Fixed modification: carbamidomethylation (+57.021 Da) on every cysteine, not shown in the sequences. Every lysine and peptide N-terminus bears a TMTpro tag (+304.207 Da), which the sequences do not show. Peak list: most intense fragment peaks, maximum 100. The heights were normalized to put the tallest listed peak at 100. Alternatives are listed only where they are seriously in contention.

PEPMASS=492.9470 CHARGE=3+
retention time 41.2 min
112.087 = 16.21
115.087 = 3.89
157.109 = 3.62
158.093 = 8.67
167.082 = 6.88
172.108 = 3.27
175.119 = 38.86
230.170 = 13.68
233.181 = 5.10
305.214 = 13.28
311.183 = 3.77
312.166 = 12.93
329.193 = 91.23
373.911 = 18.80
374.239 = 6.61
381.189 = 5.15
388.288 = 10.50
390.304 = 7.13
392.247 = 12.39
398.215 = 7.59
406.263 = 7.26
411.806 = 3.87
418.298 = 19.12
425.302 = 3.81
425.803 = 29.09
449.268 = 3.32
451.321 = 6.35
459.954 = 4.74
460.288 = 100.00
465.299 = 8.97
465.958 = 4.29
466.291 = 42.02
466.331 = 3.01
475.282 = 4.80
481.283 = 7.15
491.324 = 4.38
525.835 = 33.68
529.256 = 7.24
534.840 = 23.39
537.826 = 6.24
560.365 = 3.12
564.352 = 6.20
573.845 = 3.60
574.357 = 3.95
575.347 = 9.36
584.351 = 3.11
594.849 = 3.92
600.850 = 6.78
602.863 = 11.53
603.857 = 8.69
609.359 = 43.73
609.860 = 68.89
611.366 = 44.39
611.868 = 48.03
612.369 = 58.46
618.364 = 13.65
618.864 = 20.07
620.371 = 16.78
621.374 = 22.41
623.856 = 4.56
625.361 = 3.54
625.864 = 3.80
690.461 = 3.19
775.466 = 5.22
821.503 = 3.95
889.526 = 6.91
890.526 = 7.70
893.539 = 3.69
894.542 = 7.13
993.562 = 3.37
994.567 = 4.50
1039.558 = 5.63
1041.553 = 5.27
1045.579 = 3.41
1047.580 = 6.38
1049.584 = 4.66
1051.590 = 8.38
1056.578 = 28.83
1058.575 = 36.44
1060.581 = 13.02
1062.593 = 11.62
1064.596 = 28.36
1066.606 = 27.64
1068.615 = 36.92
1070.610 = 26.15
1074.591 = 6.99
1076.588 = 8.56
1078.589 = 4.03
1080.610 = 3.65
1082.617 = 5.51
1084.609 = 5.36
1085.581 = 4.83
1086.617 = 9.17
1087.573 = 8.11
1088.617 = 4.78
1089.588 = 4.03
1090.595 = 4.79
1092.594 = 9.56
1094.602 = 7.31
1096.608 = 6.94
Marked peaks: 112.087 [imm(R-NH3)], 157.109 [y_1-H2O+], 158.093 [y_1-NH3+], 175.119 [y_1+], 305.214 [intact tag], 311.183 [y_3-H2O+], 312.166 [y_3-NH3+], 329.193 [y_3+], 390.304 [a_1+], 398.215 [y_4-H3PO4+], 418.298 [b_1+], 425.803 [b_2++], 460.288 [precursor-H3PO4+++], 481.283 [y_6-H3PO4++], 491.324 [b_3++], 525.835 [b_4-H3PO4++], 529.256 [y_5-H3PO4+], 574.357 [b_5-H3PO4++]
Match: LKMS[Phospho]PGR
Estimated confidence: 0.98
Lower-ranked matches: none
Formula: C49[13C]14H112N13[15N]4O18PS | Calculated mass: 1475.8181 Da | Cleavages seen: 5 of 6 | Protein match: Transcription factor 20 (TCF20, Q9UGU0) | Organism: Homo sapiens | Order taken from the database: P5-G6

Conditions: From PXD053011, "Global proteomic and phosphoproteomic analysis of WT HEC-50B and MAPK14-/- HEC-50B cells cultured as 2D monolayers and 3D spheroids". The sample comes from Homo sapiens. The study asks how 3D spheroid culture, which mimics malignant peritoneal effusion, changes the proteome and phosphoproteome of high grade endometrial carcinoma cells, and whether the kinase MAPK14 (p38a) is needed for these changes. Wild type and MAPK14 knockout HEC-50B cells were grown as 2D monolayers or 3D spheroids for 12 days in biological triplicate, then TMTpro 16plex labelled and pooled. These runs are the phosphopeptide-enriched fractions of the pooled plex. Cleavage enzyme: trypsin. The measurements used Orbitrap Exploris 480 as the mass spectrometer and HCD for fragmentation.